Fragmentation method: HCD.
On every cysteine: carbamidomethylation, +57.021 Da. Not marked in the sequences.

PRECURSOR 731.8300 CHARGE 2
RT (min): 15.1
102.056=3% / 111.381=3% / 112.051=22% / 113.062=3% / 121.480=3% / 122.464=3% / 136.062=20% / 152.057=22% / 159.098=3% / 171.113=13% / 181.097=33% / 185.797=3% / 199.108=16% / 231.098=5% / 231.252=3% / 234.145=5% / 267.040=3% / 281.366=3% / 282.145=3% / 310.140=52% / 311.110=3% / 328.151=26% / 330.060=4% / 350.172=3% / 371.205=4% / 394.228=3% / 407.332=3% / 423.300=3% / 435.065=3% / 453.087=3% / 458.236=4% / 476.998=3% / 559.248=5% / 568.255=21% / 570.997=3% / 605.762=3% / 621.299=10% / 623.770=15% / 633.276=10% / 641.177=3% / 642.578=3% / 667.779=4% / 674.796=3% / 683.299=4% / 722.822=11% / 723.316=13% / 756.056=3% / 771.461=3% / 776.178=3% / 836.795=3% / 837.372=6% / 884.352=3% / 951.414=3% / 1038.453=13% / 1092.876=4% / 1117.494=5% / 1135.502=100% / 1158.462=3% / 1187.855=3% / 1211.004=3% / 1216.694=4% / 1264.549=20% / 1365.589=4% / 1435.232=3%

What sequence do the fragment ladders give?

The precursor ion (m/z 731.8300, charge 2+) has a neutral mass of 1461.645 Da.

y series read C-terminus first; origin at water plus a proton (19.018):
y2 234.145: +215.127 = a gap that may be K + S (this step gives no order)
y3 371.205: +137.060 = H
y4 458.236: +87.031 = S
y5 621.299: +163.063 = Y
y7 837.372: +216.073 = a gap that may be D + T, or E + S (this step gives no order)
y8 951.414: +114.042 = N
y9 1038.453: +87.039 = S
y10 1135.502: +97.049 = P
y11 1264.549: +129.047 = E
y12 1365.589: +101.040 = T
From the final y ion to the whole peptide (MH+): 97.06 = P

b ladder, starting at 1.007 for a proton, read from the N-terminus:
b2 199.108: +198.101 = a gap that may be P + T (this step gives no order)
b3 328.151: +129.043 = E

Result: PTEPSN[216.073 Da]YSH[215.127 Da], incomplete where a mass is shown.

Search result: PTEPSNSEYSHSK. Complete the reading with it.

SE accounts for the 216.073 gap (calc. 216.075).
SK accounts for the 215.127 gap (calc. 215.127).
Whole peptide: calculated 1461.637 Da, measured 1461.645.

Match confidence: confident
Assigned peaks: 234.145 y2 | 371.205 y3 | 458.236 y4 | 621.299 y5 | 837.372 y7 | 951.414 y8 | 1038.453 y9 | 1135.502 y10 | 568.255 y10 2+ | 1264.549 y11 | 1365.589 y12 | 683.299 y12 2+ | 199.108 b2 | 328.151 b3 | 1117.494 y10-H2O | 559.248 y10-H2O 2+ | 623.770 y11-H2O 2+ | 181.097 b2-H2O | 310.140 b3-H2O | 171.113 a2 | 722.822 p-H2O 2+ | 723.316 p-NH3 2+ | 231.098 internal TE | 102.056 immonium E